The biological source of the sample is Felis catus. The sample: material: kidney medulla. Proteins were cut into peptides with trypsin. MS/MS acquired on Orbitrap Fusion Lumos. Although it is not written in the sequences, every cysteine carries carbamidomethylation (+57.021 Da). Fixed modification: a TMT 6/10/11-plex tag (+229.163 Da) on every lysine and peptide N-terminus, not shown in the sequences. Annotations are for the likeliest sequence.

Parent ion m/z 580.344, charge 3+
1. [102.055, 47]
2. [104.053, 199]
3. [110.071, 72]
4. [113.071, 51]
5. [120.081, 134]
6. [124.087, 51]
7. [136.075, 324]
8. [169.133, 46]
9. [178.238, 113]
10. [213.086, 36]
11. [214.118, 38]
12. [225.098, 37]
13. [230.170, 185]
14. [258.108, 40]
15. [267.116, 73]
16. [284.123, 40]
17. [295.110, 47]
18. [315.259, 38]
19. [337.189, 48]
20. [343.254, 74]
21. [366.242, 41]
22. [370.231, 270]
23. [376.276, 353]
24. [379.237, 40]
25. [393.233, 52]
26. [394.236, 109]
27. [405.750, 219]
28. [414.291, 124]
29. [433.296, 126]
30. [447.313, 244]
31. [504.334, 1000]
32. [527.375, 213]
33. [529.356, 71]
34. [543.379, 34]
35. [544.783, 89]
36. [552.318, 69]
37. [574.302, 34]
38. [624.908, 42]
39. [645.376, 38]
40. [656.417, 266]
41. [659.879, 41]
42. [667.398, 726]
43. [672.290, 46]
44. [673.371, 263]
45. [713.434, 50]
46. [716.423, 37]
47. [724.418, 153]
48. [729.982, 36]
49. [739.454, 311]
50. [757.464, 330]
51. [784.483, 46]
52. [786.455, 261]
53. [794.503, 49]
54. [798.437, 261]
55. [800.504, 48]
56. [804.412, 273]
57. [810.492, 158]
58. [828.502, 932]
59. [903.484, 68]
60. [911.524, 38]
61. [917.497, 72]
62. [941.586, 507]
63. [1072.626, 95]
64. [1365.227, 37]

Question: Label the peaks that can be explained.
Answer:
  504.334 y(3)
  828.502 b(6)
  667.398 y(4)
  941.586 b(7)
  376.276 y(1)
  757.464 b(5)
  136.075 Imm-Y
  739.454 b(5)-H2O
  656.417 b(4)
  798.437 y(5)
  447.313 y(2)
  527.375 b(3)
  104.053 Imm-M
  230.170 whole tag
  810.492 b(6)-H2O
  414.291 b(2)
  1072.626 b(8)
  343.254 b(1)
  267.116 int(MY-CO)
  800.504 a(6)
  295.110 int(MY)
  102.055 Imm-E
  911.524 y(6)
  315.259 a(1)

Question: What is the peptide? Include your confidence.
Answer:
* LALETALMYGAK - 99%

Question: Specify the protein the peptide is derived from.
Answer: Transglutaminase-like domain-containing protein (F13A1, A0ABI7ZQ87), residues 493 to 504.